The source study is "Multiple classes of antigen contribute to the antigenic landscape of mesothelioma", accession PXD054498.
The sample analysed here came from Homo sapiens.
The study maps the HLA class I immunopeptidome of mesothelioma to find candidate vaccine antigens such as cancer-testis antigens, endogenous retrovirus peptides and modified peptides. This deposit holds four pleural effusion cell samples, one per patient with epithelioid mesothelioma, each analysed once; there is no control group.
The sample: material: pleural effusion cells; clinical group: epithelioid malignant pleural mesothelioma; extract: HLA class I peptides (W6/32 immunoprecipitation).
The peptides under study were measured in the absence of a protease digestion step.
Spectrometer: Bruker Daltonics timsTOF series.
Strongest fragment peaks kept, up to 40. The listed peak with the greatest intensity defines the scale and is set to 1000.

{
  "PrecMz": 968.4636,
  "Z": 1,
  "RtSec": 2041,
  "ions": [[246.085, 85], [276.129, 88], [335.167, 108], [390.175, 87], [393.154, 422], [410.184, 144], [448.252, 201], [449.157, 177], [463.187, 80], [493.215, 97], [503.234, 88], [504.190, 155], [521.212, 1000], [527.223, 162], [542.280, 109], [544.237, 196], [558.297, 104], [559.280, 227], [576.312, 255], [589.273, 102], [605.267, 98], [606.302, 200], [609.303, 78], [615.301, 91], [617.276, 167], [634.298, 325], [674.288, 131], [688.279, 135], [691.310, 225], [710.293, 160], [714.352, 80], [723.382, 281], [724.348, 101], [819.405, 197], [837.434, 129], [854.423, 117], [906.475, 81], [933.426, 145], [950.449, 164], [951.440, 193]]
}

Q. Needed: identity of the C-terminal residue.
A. Methionine (M).

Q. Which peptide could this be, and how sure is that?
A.
* NMFQIGKM (prob. 0.99)

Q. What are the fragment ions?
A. 246.085 [b2], 276.129 [int FQ], 335.167 [y3], 393.154 [b3], 448.252 [y4], 493.215 [a4], 504.190 [b4-NH3], 521.212 [b4], 559.280 [y5-NH3], 576.312 [y5], 606.302 [a5], 617.276 [b5-NH3], 634.298 [b5], 674.288 [b6-NH3], 691.310 [b6], 723.382 [y6], 819.405 [b7], 854.423 [y7], 950.449 [parent-H2O], 951.440 [parent-NH3]

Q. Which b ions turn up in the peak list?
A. b2, b3, b4, b5, b6 and b7.

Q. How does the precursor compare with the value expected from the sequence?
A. m/z calculated: 968.4692. Resulting error: -5.8 ppm.

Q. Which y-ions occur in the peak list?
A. y3, y4, y5, y6 and y7.

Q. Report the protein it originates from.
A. Activated RNA polymerase II transcriptional coactivator p15 (SUB1, P53999), residues 62 to 69.